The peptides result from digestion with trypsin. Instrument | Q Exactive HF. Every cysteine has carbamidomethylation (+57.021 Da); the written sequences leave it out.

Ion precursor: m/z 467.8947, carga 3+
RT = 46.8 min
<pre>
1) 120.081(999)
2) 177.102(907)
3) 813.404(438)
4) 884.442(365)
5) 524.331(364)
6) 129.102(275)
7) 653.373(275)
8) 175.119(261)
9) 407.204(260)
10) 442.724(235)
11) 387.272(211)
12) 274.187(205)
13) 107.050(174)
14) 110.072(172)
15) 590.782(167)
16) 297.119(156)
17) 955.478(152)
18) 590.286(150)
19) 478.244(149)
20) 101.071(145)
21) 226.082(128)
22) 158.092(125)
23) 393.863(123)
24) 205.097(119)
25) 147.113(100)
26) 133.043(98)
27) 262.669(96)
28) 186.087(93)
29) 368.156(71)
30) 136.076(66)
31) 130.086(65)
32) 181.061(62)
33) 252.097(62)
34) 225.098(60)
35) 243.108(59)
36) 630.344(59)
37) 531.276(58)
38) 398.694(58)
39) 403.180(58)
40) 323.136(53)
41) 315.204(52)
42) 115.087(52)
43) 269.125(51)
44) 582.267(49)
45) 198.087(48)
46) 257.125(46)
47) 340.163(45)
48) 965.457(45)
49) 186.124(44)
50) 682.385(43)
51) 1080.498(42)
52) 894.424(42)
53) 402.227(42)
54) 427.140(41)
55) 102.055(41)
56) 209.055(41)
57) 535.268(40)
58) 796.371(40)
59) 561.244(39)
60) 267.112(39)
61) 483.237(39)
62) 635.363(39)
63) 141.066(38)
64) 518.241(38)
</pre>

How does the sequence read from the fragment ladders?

A precursor at m/z 467.8947 with charge 3+ means a neutral mass of 1400.662 Da.

The y series goes from the C-terminus, and its starting value is water plus a proton (19.018):
y1 175.119: +156.101 = R
y2 274.187: +99.068 = V
y3 387.272: +113.085 = L/I
y4 524.331: +137.059 = H
y5 653.373: +129.042 = E
y6 813.404: +160.031 = C(+57.02)
y7 884.442: +71.038 = A
y8 955.478: +71.036 = A
Mass difference, last y ion to MH+: 446.19 = a stretch of undetermined residues

The b ions, taken from the N-terminus, build up from a proton (1.007):
b2 205.097: +204.090 = maybe F + G; order not shown
b(n) 518.241: +313.144 = a stretch of undetermined residues

Between the cleavages of b 205.097 and y 955.478, by the precursor mass: 242.10 = maybe N + Q; order not shown

What the steps support is [204.090 Da][242.10 Da]AACEHLVR; they leave the rest open. Each L may be isoleucine.

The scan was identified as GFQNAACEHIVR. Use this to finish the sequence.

204.090 Da is GF, whose residues add up to 204.090.
242.10 Da is QN, whose residues add up to 242.102.
Calculated mass 1400.662 Da; observed 1400.662 Da.

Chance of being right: 99%
Peak assignments: y(1) 175.119, y(2) 274.187, y(3) 387.272, y(4) 524.331, y(4)^2 262.669, y(5) 653.373, y(6) 813.404, y(6)^2 407.204, y(7) 884.442, y(7)^2 442.724, y(8) 955.478, y(8)^2 478.244, y(9)^2 535.268, b(2) 205.097, b(5) 518.241, y(1)-NH3 158.092, y(5)-H2O 635.363, y(6)-NH3 796.371, y(6)-NH3^2 398.694, y(10)-H2O^2 590.286, y(10)-NH3^2 590.782, a(2) 177.102, int NA 186.087, int QN 243.108, int NAA 257.125, int CEH 427.140, Q immonium 101.071, E immonium 102.055, H immonium 110.072, F immonium 120.081, C(cam) immonium 133.043